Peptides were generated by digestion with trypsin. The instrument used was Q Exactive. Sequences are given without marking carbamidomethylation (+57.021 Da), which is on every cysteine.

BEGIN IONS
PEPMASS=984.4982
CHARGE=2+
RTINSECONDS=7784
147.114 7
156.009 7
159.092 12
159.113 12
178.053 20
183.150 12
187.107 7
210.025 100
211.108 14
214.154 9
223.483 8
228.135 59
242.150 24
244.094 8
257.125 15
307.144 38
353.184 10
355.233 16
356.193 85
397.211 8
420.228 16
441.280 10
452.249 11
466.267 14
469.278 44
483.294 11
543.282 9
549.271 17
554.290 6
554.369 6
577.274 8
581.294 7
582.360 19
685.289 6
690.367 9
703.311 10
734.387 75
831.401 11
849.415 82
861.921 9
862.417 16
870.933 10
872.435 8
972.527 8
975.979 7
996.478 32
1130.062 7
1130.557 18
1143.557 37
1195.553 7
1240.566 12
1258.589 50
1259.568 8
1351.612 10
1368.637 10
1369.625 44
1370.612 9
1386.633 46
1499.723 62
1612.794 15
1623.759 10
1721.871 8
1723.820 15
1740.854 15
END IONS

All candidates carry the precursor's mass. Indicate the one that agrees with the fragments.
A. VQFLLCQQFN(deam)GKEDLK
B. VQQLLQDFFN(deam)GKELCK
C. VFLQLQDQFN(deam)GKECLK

Answer: B (VQQLLQDFFN(deam)GKELCK). The matched b and y ions number 4 for A, 19 for B and 8 for C.

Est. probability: 99%
Peak assignments: 147.114 = y1, 307.144 = y2, 420.228 = y3, 549.271 = y4, 734.387 = y6, 849.415 = y7, 996.478 = y8, 1143.557 = y9, 1258.589 = y10, 1386.633 = y11, 1499.723 = y12, 1612.794 = y13, 1740.854 = y14, 870.933 = y14^2+, 228.135 = b2, 356.193 = b3, 469.278 = b4, 582.360 = b5, 972.527 = b8, 831.401 = y7-H2O, 1240.566 = y10-H2O, 1368.637 = y11-H2O, 1369.625 = y11-NH3, 1723.820 = y14-NH3, 861.921 = y14-H2O^2+, 862.417 = y14-NH3^2+, 211.108 = b2-NH3, 452.249 = b4-NH3, 441.280 = a4, 554.369 = a5, 975.979 = prec-NH3^2+, 214.154 = internal QL-CO, 242.150 = internal QL, 244.094 = internal QD, 257.125 = internal QQ, 355.233 = internal QLL, 483.294 = internal QQLL